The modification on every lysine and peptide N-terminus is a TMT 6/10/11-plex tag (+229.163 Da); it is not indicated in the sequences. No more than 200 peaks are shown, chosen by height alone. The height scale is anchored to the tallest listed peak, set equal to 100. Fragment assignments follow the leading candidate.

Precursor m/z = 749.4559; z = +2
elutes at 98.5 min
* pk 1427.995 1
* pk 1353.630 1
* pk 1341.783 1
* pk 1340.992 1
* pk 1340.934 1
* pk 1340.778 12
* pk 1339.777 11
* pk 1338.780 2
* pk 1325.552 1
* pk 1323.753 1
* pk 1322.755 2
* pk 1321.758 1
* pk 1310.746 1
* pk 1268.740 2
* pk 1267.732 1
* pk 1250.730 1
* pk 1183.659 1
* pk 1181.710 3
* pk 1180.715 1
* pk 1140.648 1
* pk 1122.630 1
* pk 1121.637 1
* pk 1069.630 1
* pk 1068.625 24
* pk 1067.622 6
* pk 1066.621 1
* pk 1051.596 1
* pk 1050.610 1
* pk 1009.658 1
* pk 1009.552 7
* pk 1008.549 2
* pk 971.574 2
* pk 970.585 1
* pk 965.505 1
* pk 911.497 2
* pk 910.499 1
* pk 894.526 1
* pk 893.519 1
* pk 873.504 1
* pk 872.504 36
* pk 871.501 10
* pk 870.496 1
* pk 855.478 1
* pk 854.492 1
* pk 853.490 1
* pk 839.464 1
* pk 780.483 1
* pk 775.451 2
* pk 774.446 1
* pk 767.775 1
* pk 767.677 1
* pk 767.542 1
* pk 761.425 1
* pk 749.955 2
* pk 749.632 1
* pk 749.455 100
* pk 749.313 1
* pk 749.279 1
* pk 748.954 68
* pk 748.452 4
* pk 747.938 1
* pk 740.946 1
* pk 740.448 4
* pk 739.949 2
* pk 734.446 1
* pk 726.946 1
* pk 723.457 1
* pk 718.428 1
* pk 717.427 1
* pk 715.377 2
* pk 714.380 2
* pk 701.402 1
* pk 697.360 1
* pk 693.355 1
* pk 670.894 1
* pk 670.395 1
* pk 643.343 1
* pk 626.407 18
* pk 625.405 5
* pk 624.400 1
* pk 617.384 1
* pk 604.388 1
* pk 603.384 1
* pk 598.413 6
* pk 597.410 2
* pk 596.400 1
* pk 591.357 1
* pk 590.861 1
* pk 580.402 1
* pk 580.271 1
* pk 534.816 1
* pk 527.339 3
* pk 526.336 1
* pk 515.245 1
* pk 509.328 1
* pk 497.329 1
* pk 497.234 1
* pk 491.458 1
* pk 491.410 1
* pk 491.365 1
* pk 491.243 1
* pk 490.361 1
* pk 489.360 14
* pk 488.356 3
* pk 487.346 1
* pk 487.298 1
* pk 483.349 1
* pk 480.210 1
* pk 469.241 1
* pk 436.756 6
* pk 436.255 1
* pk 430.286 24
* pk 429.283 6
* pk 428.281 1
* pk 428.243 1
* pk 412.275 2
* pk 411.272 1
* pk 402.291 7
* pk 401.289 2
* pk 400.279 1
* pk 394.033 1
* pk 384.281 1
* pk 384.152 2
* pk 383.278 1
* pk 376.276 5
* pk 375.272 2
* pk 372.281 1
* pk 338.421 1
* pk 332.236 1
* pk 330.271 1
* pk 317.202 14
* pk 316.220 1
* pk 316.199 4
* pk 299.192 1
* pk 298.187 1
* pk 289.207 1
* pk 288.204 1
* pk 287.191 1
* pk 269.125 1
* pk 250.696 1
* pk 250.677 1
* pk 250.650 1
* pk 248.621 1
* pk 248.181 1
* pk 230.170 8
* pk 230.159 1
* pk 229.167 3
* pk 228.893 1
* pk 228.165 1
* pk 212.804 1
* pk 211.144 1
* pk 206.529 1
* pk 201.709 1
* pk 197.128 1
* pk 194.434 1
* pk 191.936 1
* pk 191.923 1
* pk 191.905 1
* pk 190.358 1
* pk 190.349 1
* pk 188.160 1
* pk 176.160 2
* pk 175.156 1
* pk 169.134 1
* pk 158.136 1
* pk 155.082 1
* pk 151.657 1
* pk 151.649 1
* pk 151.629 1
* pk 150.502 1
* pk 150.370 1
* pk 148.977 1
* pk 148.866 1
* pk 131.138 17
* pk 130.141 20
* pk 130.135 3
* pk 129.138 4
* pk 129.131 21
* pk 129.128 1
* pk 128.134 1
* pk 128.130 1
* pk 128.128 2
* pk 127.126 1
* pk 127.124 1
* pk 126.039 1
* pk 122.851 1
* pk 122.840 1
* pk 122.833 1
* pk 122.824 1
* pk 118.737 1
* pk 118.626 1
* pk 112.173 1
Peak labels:
- 376.276: y(1) +K
- 489.360: y(2) +L
- 604.388: y(3) +D
- 718.428: y(4) +N
- 775.451: y(5) +G
- 872.504: y(6) +P
- 436.756: y(6) 2+
- 971.574: y(7) +V
- 1068.625: y(8) +P
- 534.816: y(8) 2+
- 1181.710: y(9) +L
- 591.357: y(9) 2+
- 317.202: b(1) +S
- 430.286: b(2) +L
- 527.339: b(3) +P
- 626.407: b(4) +V
- 723.457: b(5) +P
- 780.483: b(6) +G
- 894.526: b(7) +N
- 1009.552: b(8) +D
- 1122.630: b(9) +L
- 701.402: y(4)-NH3
- 854.492: y(6)-H2O
- 855.478: y(6)-NH3
- 428.243: y(6)-NH3 2+
- 1050.610: y(8)-H2O
- 1051.596: y(8)-NH3
- 412.275: b(2)-H2O
- 509.328: b(3)-H2O
- 289.207: a(1)
- 402.291: a(2)
- 598.413: a(4)
- 740.448: precursor-H2O 2+
- 749.455: precursor 2+
- 155.082: int(PG)
- 169.134: int(PV-CO)
- 197.128: int(PV)
- 211.144: int(LP)
- 269.125: int(PGN)
- 384.152: int(PGND)
- 497.234: int(PGNDL)
- 580.271: int(PVPGND)
- 230.170: tag ion
- 127.124: reporter
- 127.126: reporter
- 128.128: reporter
- 128.130: reporter
- 128.134: reporter
- 129.128: reporter
- 129.131: reporter
- 129.138: reporter
- 130.135: reporter
- 130.141: reporter
- 131.138: reporter
- 490.361: y(2) isotope
- 740.946: precursor-H2O 2+ isotope
- 749.955: precursor 2+ isotope
- 873.504: y(6) isotope
- 1069.630: y(8) isotope
Candidate sequences:
1. SLPVPGNDLK (confident, 99%)
Modified residues: only the fixed ones
Chemical formula: C62[13C]8H118N14[15N]2O19
Mass error: +0.3 ppm
Explained intensity: 66%
Bonds covered: 9 of 9
Neutral mass: 1496.897 Da

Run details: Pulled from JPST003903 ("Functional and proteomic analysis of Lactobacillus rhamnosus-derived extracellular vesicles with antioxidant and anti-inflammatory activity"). The sample was sourced from Lacticaseibacillus rhamnosus. The study compares the proteomes of naturally secreted extracellular vesicles (EVs) and artificially generated cell-derived vesicles (CDVs) from a water kefir isolate of Lactobacillus rhamnosus. The vesicle types were also compared in antioxidant and anti-inflammatory cell assays. Six samples were TMT 6-plex labelled and pooled into one LC-MS/MS run. Sample conditions: strain: BS-Pro-8 (KCTC 15876BP); material: bacterial vesicles (extracellular vesicles and cell-derived vesicles, pooled); method: TMT 6-plex, nano-LC C18, Orbitrap Exploris 480; tmt channels: extracellular vesicles and cell-derived vesicles. Digest: trypsin. Fragmentation was done with HCD.